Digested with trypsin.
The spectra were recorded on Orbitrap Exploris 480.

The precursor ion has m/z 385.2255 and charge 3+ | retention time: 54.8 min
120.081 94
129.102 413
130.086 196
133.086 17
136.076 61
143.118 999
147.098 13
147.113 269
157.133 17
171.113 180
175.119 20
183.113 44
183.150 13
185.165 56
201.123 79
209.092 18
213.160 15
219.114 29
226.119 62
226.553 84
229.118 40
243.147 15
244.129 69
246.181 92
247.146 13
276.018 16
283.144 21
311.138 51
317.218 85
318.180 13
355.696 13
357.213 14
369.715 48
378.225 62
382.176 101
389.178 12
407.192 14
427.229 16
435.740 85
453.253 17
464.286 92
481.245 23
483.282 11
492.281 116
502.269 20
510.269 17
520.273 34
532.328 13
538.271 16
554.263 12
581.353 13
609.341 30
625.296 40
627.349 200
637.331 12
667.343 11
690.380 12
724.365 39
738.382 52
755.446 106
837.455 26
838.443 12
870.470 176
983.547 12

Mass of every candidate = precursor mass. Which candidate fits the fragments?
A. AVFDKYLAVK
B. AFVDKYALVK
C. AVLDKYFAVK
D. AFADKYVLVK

Pick C, AVLDKYFAVK. Number of matched b and y ions: 9 for A, 5 for B, 14 for C and 3 for D.

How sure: high, 99%
Fragment annotation: 143.118 a2+; 129.102 y1-H2O+; 147.113 y1+; 627.349 y5+; 130.086 y1-NH3+; 171.113 b2+; 870.470 y7+; 492.281 y8++; 755.446 y6+; 382.176 YFA internal; 120.081 imm F; 246.181 y2+; 464.286 y4+; 435.740 y7++; 317.218 y3+; 201.123 LD-CO internal; 244.129 DK internal; 378.225 y6++; 136.076 imm Y; 185.165 VL-CO internal; 311.138 YF internal; 369.715 y6-NH3++; 229.118 LD internal; 520.273 LDKY internal; 219.114 FA internal; 837.455 b7+; 481.245 YFAV internal; 283.144 YF-CO internal; 510.269 KYFA internal; 427.229 y7-NH3++; 213.160 VL internal; 407.192 DKY internal; 357.213 LDK internal; 318.180 FAV internal; 554.263 DKYF internal; 690.380 b6+; 983.547 y8+